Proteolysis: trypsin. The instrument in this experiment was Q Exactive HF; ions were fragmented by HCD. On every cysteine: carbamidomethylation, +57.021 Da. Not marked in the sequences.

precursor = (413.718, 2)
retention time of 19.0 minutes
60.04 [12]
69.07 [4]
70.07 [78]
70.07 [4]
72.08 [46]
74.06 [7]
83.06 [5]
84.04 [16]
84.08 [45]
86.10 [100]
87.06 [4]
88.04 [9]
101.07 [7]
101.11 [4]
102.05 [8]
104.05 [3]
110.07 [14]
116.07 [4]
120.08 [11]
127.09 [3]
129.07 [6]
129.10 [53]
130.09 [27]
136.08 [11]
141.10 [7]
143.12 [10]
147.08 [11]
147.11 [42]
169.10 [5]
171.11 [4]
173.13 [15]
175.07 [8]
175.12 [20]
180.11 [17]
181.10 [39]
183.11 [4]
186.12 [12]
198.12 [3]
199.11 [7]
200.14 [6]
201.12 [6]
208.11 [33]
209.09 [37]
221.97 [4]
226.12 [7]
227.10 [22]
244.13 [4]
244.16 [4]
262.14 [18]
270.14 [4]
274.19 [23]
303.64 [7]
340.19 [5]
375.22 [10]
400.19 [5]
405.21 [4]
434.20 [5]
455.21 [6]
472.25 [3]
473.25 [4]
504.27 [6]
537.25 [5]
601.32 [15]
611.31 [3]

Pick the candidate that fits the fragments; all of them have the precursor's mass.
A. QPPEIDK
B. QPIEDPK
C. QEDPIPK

Option A: QPPEIDK.

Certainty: very strong
Fragment matches:
70.07: imm P
84.04: imm E-18
84.08: imm K-17
86.10: imm L/I
88.04: imm D
101.07: a1
101.11: imm K
102.05: imm E
129.10: y1-18
130.09: y1-17
147.11: y1
198.12: a2
199.11: internal PE-28
208.11: b2-18
209.09: b2-17
226.12: b2
227.10: internal PE
244.13: y2-18
262.14: y2
340.19: internal PEI
375.22: y3
405.21: parent-17^2
434.20: b4-18
455.21: internal PEID
504.27: y4
601.32: y5